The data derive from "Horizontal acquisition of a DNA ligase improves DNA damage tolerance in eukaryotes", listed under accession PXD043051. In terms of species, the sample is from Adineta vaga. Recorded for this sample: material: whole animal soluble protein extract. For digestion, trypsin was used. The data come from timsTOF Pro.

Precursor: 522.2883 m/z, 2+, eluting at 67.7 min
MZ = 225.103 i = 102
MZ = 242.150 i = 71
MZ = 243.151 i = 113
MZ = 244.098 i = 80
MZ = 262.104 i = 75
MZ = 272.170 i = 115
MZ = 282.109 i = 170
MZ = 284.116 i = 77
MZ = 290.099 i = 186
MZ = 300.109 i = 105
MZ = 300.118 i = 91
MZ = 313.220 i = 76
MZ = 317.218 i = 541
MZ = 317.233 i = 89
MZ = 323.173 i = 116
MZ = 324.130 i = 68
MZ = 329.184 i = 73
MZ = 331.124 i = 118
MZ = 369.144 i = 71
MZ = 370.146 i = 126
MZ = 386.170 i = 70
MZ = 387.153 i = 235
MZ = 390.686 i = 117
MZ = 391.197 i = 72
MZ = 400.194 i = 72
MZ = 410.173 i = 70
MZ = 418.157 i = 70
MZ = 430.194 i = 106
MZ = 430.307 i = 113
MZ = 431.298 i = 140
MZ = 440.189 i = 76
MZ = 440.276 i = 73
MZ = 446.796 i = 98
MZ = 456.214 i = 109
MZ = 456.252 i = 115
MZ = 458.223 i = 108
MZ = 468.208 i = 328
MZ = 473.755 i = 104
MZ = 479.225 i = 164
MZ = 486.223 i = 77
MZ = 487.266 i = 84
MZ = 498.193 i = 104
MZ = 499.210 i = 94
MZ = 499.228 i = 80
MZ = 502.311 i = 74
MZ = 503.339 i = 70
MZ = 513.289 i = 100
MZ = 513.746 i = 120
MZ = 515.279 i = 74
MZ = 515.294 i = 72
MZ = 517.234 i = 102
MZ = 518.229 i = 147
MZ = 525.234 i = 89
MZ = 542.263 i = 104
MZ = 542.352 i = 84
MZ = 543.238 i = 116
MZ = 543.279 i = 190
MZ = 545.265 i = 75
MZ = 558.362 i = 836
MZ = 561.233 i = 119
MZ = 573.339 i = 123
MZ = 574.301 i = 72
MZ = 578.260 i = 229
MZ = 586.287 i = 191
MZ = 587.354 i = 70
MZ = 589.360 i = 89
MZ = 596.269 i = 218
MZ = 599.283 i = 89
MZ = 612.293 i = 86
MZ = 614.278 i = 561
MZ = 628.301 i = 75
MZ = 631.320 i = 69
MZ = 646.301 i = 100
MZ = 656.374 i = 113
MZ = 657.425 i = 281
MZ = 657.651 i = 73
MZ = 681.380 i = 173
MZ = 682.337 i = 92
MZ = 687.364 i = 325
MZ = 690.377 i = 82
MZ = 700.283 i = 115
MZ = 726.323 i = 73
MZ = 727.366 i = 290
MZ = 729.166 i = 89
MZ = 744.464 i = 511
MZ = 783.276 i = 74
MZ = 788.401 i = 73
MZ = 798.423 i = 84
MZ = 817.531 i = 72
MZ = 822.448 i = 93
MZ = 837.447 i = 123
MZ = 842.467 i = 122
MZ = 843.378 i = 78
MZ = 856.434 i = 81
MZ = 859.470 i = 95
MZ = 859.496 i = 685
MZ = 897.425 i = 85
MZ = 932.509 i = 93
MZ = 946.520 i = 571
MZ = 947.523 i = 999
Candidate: PSDSVGAIIGK - high, 99%
Mods: none; Chemical formula: C45H78N12O16; Calculated monoisotopic mass: 1042.5659 Da; Error: -3.7 ppm; Explained intensity: 45%; Cleavages seen: 8 of 10; Neutral mass: 1042.562 Da; Specificity: one end was not made by the enzyme
Annotation: internal GAI at 242.150, b3-18 at 282.109, internal SDS at 290.099, b3 at 300.118, y3 at 317.218, b4-18 at 369.144, b4 at 387.153, y4 at 430.307, a5 at 458.223, b5-18 at 468.208, y10(2+) at 473.755, b5 at 486.223, precursor-18(2+) at 513.289, b6-18 at 525.234, b6 at 543.238, y6 at 558.362, a7 at 586.287, b7-18 at 596.269, b7 at 614.278, y7 at 657.425, b8 at 727.366, y8 at 744.464, b9-18 at 822.448, y9-17 at 842.467, y9 at 859.496, y10 at 946.520